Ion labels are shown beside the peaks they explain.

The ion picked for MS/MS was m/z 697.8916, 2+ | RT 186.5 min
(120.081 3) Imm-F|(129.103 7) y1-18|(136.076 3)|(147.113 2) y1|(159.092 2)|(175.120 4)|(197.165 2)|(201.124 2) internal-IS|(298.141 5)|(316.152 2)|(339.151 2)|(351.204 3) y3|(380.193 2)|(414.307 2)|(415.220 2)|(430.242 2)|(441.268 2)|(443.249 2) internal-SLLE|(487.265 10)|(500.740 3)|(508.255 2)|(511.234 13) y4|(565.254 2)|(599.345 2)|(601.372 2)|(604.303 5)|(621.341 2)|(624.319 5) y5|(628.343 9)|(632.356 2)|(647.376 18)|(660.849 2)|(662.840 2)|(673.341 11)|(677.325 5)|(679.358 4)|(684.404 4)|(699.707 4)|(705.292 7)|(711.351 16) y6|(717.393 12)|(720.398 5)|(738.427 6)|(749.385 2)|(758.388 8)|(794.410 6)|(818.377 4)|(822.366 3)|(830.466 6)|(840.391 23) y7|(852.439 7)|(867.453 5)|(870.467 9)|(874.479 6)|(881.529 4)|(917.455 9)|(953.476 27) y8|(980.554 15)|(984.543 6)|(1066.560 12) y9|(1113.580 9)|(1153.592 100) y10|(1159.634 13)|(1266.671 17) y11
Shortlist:
1) KISLLESLC(+57.02)GFK	0.99
Molecular formula: C63H107N15O18S
Theoretical neutral mass: 1393.7639 Da
Explained intensity: 47%
Measured neutral mass: 1393.769 Da
Order taken from the database: G10-F11

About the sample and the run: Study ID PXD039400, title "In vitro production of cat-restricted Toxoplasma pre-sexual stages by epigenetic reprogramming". Species listed for the study: Homo sapiens and Toxoplasma gondii RH. Recorded for this sample: strain: RH AP2XII-1 mAID / AP2XI-2 mAID; material: infected human foreskin fibroblast cells; genotype: AP2XII-1 and AP2XI-2 conditional double knockdown (auxin-inducible degron); treatment: indole-3-acetic acid (AP2 depletion); time: 48 h; medium: DMEM with 10% fetal bovine serum. Peptides were produced with trypsin as the protease. Acquisition was done on Q Exactive HF.